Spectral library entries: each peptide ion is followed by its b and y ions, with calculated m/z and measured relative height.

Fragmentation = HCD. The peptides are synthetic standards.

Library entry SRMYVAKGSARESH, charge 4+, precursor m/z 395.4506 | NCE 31
156.077,32 y1
243.109,8 y2
244.140,20 b2
269.626,2 b4²⁺
291.151,4 y8³⁺
314.830,12 y9³⁺
343.664,6 y6²⁺
347.853,2 y10³⁺
372.175,72 y7²⁺
375.181,48 b3
403.217,4 b11³⁺
436.223,51 y8²⁺
445.887,1 y12³⁺
446.231,2 b12³⁺
471.741,49 y9²⁺
475.242,2 b13³⁺
521.275,6 y10²⁺
528.253,2 y4
538.244,100 b4
599.290,5 y5
602.807,1 y11²⁺
637.313,31 b5
686.322,8 y6
708.350,15 b6
743.343,59 y7
871.438,2 y8

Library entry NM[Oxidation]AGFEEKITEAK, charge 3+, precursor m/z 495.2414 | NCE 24
147.113,7 y1
218.150,20 y2
262.086,25 b2
333.123,2 b3
345.213,2 y6²⁺
409.735,9 y7²⁺
448.240,5 y4
537.213,1 b5
547.790,6 y9²⁺
561.324,7 y5
576.301,68 y10²⁺
611.819,100 y11²⁺
633.787,2 b11²⁺
666.255,2 b6
685.337,14 y12²⁺
689.419,2 y6
795.298,1 b7
818.462,2 y7
947.504,2 y8

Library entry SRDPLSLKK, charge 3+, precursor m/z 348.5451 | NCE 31
147.113,10 y1
180.087,6 b3²⁺
228.614,2 b4²⁺
238.166,5 y4²⁺
244.140,7 b2
275.208,25 y2
343.234,6 y6²⁺
359.167,100 b3
388.292,7 y3
456.220,66 b4
475.324,47 y4
569.304,6 b5
588.408,4 y5
656.336,2 b6

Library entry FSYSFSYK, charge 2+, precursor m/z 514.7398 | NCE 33
147.113,38 y1
235.108,41 b2
310.176,37 y2
316.158,2 y5²⁺
397.208,48 y3
397.690,2 y6²⁺
485.203,8 b4
544.277,36 y4
631.309,75 y5
794.372,95 y6
881.404,100 y7

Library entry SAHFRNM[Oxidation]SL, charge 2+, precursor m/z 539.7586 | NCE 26
110.071,6 immonium H
132.102,6 y1
219.134,8 y2
296.135,18 b3
430.695,16 b7²⁺
460.724,100 y7²⁺
474.211,16 b8²⁺
496.243,13 y8²⁺
636.313,8 y5
783.382,29 y6
920.441,11 y7

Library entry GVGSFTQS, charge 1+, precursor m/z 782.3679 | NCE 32
157.097,40 b2
214.119,31 b3
234.108,91 y2
301.151,36 b4
335.156,100 y3
448.219,30 b5
482.225,19 y4
549.267,29 b6
569.257,6 y5
626.278,9 y6
677.325,17 b7

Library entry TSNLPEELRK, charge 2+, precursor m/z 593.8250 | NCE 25
147.113,3 y1
189.087,5 b2
303.130,30 b3
303.214,1 y2
386.222,5 y6²⁺
416.214,20 b4
416.298,3 y3
442.764,3 y7²⁺
499.785,16 y8²⁺
543.301,8 y9²⁺
545.341,3 y4
674.383,2 y5
771.436,100 y6
884.520,7 y7
998.563,6 y8
1040.537,2 b9

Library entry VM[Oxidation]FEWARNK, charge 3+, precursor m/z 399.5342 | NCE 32
147.113,24 y1
209.132,1 y3²⁺
247.111,11 b2
261.156,8 y2
337.690,14 y5²⁺
394.180,4 b3
402.212,8 y6²⁺
417.257,18 y3
475.746,15 y7²⁺
488.294,51 y4
549.263,8 y8²⁺
674.373,100 y5
803.416,54 y6
950.484,10 y7

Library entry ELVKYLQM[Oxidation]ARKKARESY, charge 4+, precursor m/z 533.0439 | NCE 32
182.081,46 y1
243.134,17 b2
269.113,3 y2
377.198,8 y6²⁺
419.224,5 y10³⁺
441.246,3 y7²⁺
461.910,8 y11³⁺
499.605,12 y12³⁺
511.273,3 b8²⁺
519.296,8 y8²⁺
553.959,37 y13³⁺
554.815,32 y9²⁺
596.658,100 y14³⁺
624.842,3 b10²⁺
625.294,17 y5
628.332,68 y10²⁺
629.680,83 y15³⁺
633.361,5 b5
650.031,18 b16³⁺
667.375,15 y16³⁺
692.362,49 y11²⁺
746.445,3 b6
748.904,26 y12²⁺
753.389,5 y6
830.435,46 y13²⁺
894.483,5 y14²⁺

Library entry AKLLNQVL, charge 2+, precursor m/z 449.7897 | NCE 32
132.102,93 y1
200.139,93 b2
231.170,22 y2
270.679,18 b5²⁺
313.223,19 b3
334.708,27 b6²⁺
414.271,65 y7²⁺
426.307,37 b4
540.350,28 b5
668.409,100 b6
767.477,22 b7

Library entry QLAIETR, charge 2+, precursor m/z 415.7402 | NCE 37
175.119,35 y1
242.150,4 b2
259.650,1 y4²⁺
276.167,100 y2
313.187,3 b3
405.209,61 y3
518.293,37 y4
589.330,95 y5
702.414,9 y6

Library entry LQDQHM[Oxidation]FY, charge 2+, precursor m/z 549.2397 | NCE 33
182.081,80 y1
242.150,100 b2
311.651,17 b5²⁺
329.150,32 y2
357.177,21 b3
385.169,26 b6²⁺
476.185,32 y3
492.698,11 y7²⁺
613.244,79 y4
622.294,26 b5
741.302,24 y5
769.330,32 b6
856.329,97 y6
916.398,15 b7
984.388,18 y7

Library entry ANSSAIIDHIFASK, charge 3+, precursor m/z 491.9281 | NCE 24
147.113,3 y1
186.087,29 b2
234.145,4 y2
273.119,5 b3
305.182,4 y3
351.700,4 y6²⁺
360.151,1 b4
409.214,4 y7²⁺
452.250,8 y4
465.756,20 y8²⁺
522.298,29 y9²⁺
557.816,53 y10²⁺
565.334,4 y5
601.332,32 y11²⁺
644.848,100 y12²⁺
701.870,18 y13²⁺
817.420,13 y7
930.504,17 y8
1043.588,3 y9
1114.625,1 y10